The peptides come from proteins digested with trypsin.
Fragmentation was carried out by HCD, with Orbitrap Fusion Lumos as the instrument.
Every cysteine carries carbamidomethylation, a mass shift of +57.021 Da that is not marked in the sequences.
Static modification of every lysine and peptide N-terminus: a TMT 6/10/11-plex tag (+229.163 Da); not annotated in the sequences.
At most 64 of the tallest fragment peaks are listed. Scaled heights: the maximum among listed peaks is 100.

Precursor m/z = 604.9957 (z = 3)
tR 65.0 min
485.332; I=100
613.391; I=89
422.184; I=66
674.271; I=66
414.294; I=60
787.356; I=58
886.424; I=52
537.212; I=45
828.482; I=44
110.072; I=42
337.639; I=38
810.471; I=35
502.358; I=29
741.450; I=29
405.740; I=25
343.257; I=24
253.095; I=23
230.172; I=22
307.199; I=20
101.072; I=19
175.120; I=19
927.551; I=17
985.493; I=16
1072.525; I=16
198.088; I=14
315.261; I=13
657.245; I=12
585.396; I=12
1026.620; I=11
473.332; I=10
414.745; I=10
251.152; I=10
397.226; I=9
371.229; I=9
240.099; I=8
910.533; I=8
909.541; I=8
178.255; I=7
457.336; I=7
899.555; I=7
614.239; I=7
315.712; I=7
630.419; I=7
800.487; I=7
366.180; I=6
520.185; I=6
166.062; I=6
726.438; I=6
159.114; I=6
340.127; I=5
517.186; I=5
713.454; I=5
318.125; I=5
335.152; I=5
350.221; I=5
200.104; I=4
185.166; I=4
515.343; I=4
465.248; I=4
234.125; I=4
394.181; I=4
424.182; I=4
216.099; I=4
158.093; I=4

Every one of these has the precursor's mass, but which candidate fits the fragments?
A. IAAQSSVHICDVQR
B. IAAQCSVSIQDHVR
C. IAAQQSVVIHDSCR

C. b and y ions with a match: 5 for A, 5 for B and 19 for C.

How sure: secure
Interpreted peaks: 175.120: y1 | 335.152: y2 | 422.184: y3 | 537.212: y4 | 674.271: y5 | 337.639: y5 2+ | 787.356: y6 | 394.181: y6 2+ | 886.424: y7 | 985.493: y8 | 1072.525: y9 | 343.257: b1 | 414.294: b2 | 485.332: b3 | 613.391: b4 | 741.450: b5 | 828.482: b6 | 927.551: b7 | 1026.620: b8 | 158.093: y1-NH3 | 318.125: y2-NH3 | 520.185: y4-NH3 | 657.245: y5-NH3 | 810.471: b6-H2O | 909.541: b7-H2O | 910.533: b7-NH3 | 315.261: a1 | 457.336: a3 | 585.396: a4 | 713.454: a5 | 800.487: a6 | 899.555: a7 | 198.088: int QS-H2O | 200.104: int AQ | 216.099: int QS | 251.152: int IH | 253.095: int HD | 340.127: int HDS | 350.221: int VIH | 366.180: int IHD | 465.248: int VIHD | 101.072: Q immonium | 110.072: H immonium | 230.172: cleaved tag